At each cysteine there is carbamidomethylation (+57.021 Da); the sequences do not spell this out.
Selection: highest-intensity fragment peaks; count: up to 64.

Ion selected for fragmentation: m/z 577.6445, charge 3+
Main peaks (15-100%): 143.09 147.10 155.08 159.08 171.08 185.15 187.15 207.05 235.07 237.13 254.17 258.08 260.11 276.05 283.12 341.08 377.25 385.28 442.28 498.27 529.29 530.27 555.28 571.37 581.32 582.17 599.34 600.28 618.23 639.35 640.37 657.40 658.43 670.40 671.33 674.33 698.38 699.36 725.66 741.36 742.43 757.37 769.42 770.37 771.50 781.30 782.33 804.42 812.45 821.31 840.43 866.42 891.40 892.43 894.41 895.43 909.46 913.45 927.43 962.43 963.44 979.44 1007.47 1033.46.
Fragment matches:
155.08: y1
341.08: y3
171.08: y3(2+)
442.28: y4
529.29: y5
657.40: y6
804.42: y7
891.40: y8
962.43: y9
1033.46: y10
498.27: b4
599.34: b5
698.38: b6
769.42: b7
385.28: b7(2+)
840.43: b8
927.43: b9
639.35: y6-H2O
581.32: b5-H2O
237.13: b2-NH3 or y2-NH3
254.17: y2 or b2
530.27: y5 M+1
582.17: b5-H2O M+1
600.28: b5 M+1
658.43: y6 M+1
699.36: b6 M+1
770.37: b7 M+1
892.43: y8 M+1
963.44: y9 M+1
Suggested sequence: SR[Label:13C(6)15N(4)]PFTVAASFQSTSVK[Label:13C(6)15N(2)]
How sure: 99%
Calculated mass: 1729.9118 Da | Mass error: -0.1 ppm | Share of listed intensity explained: 52% | Cleavages seen: 11 of 15 | From protein: LIM domain and actin-binding protein 1 (LIMA1, Q9UHB6) | Position in protein: 588-603 | Organism: Homo sapiens

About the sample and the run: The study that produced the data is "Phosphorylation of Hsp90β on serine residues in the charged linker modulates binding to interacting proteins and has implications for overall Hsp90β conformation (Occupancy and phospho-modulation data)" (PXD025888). This sample is of Homo sapiens origin. Instrument | Orbitrap Fusion. MS2 resolution: low (0.5 m/z tolerance).